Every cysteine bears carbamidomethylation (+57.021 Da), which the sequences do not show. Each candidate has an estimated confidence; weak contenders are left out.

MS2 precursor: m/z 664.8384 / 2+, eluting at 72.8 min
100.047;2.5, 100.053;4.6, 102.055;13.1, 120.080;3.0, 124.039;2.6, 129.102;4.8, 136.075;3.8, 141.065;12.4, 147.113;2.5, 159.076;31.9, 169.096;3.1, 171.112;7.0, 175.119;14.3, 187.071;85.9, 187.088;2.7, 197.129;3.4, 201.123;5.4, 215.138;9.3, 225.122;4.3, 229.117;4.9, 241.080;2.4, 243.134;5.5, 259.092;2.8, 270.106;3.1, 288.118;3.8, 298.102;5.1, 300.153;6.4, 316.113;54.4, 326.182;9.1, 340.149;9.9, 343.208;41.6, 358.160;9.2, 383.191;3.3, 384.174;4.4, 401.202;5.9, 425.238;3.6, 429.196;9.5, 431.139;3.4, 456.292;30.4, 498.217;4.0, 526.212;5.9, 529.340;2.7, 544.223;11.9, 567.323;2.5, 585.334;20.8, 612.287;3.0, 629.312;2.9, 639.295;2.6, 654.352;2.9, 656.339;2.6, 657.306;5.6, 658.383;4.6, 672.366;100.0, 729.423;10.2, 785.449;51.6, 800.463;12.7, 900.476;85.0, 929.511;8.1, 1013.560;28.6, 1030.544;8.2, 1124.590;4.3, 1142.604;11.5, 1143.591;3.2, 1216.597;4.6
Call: GEELDISELPAR
Match confidence: very strong, 99%
Not ruled out: n/a
Formula: C56H93N15O22; Monoisotopic mass: 1327.6620 Da; Share of listed intensity explained: 84%; Bond coverage: 9 of 11; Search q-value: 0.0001; Protein match: EKC/KEOPS complex subunit CGI121 (AXG93_2556s1080, A0A176VE37); Protein positions: 126-137; Species: Marchantia polymorpha; Neutral mass: 1327.662 Da; Residues the ladder does not order: G1-E2, P10-A11
Peak identities:
100.047;2.5 unassigned, 100.053;4.6 unassigned, 102.055;13.1 imm. E, 120.080;3.0 unassigned, 124.039;2.6 unassigned, 129.102;4.8 unassigned, 136.075;3.8 unassigned, 141.065;12.4 unassigned, 147.113;2.5 unassigned, 159.076;31.9 a2, 169.096;3.1 internal PA, 171.112;7.0 unassigned, 175.119;14.3 y1, 187.071;85.9 b2, 187.088;2.7 unassigned, 197.129;3.4 unassigned, 201.123;5.4 internal IS, 215.138;9.3 internal EL-CO, 225.122;4.3 internal EL-H2O, 229.117;4.9 internal LD, 241.080;2.4 internal EE-H2O, 243.134;5.5 internal EL, 259.092;2.8 internal EE, 270.106;3.1 unassigned, 288.118;3.8 a3, 298.102;5.1 b3-H2O, 300.153;6.4 unassigned, 316.113;54.4 b3, 326.182;9.1 y3-NH3, 340.149;9.9 internal ELD-H2O, 343.208;41.6 y3, 358.160;9.2 internal ELD, 383.191;3.3 unassigned, 384.174;4.4 unassigned, 401.202;5.9 a4, 425.238;3.6 unassigned, 429.196;9.5 b4, 431.139;3.4 unassigned, 456.292;30.4 y4, 498.217;4.0 unassigned, 526.212;5.9 b5-H2O, 529.340;2.7 unassigned, 544.223;11.9 b5, 567.323;2.5 y5-H2O, 585.334;20.8 y5, 612.287;3.0 unassigned, 629.312;2.9 a6, 639.295;2.6 b6-H2O, 654.352;2.9 y6-H2O, 656.339;2.6 unassigned, 657.306;5.6 b6, 658.383;4.6 unassigned, 672.366;100.0 y6, 729.423;10.2 unassigned, 785.449;51.6 y7, 800.463;12.7 unassigned, 900.476;85.0 y8, 929.511;8.1 unassigned, 1013.560;28.6 y9, 1030.544;8.2 unassigned, 1124.590;4.3 y10-H2O, 1142.604;11.5 y10, 1143.591;3.2 unassigned, 1216.597;4.6 unassigned

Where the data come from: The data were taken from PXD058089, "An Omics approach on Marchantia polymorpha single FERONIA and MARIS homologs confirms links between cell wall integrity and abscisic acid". organism=Marchantia polymorpha. Conditions of this sample: run type: fraction series; material: thallus with rhizoids; pooled conditions: Tak-1, Tak-2, Mpfer-1, Mpmri-1; extract: strong cation exchange fractionation; fraction: SCX fraction 5. Proteins were digested with trypsin. Fragment spectra were generated by HCD and measured on Q Exactive Plus.